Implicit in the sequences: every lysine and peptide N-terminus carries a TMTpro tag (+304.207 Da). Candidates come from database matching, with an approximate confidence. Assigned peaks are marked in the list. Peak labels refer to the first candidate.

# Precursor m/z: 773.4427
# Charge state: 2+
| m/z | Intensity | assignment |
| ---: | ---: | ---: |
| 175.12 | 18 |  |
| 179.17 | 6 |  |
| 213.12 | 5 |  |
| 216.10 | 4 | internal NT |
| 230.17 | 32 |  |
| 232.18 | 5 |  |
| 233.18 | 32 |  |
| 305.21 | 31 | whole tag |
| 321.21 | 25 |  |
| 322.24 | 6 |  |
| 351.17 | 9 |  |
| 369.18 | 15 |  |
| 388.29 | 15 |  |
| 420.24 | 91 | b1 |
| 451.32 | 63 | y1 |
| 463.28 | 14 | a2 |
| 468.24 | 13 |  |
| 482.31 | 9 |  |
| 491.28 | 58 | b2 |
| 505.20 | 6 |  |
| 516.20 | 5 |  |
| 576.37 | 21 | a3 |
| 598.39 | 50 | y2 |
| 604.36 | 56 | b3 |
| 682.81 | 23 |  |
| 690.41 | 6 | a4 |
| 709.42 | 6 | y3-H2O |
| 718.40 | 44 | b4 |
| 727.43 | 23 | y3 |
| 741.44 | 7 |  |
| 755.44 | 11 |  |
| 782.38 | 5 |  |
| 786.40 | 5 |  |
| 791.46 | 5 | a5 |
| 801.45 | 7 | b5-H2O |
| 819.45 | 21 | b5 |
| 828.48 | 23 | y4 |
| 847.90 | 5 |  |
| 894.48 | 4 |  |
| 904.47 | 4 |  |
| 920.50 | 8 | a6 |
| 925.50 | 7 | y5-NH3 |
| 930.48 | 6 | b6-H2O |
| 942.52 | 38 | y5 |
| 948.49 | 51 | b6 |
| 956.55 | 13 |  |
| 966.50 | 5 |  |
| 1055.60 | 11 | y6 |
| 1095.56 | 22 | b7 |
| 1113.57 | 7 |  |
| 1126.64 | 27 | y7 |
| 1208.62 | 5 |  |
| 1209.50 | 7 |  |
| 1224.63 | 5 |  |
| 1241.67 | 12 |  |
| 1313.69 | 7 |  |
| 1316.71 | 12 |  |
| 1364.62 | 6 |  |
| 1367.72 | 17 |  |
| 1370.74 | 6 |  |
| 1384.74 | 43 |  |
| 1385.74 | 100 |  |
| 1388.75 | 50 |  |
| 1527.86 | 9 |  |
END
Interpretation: DAINTEFK (0.99)
Mods: only the fixed ones; Elemental formula: C57[13C]14H114N12[15N]4O21; Precursor error: +0.8 ppm; Bonds covered: 7 of 7; Peptide ends: one end was not made by the enzyme; Residues whose order the peaks leave open: none

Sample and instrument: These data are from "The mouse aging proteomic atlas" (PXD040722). This sample is of Mus musculus origin. Sample details: strain: C57BL/6J; genotype: wild type; mixed in run: ages 6, 15, 24 and 30 months. The protease used was trypsin. Source instrument: Orbitrap Fusion Lumos.